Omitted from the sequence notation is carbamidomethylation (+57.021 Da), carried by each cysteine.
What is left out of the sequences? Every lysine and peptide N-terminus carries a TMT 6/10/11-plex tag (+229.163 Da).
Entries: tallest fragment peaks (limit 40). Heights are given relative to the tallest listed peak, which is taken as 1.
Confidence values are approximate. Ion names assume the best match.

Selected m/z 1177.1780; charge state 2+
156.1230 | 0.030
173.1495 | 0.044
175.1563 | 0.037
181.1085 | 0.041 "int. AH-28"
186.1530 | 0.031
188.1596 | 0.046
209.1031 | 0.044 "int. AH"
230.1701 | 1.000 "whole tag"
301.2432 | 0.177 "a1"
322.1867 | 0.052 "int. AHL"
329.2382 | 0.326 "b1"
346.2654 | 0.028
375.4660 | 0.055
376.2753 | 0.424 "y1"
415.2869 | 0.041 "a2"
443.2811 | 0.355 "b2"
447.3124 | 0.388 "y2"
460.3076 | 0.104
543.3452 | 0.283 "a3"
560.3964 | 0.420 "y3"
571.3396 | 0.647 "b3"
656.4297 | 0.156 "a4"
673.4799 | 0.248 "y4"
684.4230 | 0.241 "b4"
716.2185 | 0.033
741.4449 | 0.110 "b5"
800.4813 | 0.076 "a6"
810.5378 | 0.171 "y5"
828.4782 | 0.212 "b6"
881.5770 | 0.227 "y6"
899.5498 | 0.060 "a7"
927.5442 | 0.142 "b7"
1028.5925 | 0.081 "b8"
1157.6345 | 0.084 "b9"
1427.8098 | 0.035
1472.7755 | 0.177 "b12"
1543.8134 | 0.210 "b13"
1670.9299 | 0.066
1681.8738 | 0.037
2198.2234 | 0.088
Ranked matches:
#1 VNQIGSVTESIDAHLLAK (confidence 99%)
Mods: only the fixed ones
Cleavages seen: 15 of 17
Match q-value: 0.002
Measured neutral mass: 2352.341 Da
Order taken from the database: S10-D12

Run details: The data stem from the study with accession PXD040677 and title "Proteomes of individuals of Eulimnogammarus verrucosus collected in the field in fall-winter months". Recorded for this sample: organism: Eulimnogammarus verrucosus; material: whole body; setting: lake littoral, field collected. The peptides come from proteins digested with trypsin. For these measurements the instrument was Q Exactive HF. Peaks come from MaxQuant's processed lists, in which most multiply charged fragments are given as 1+.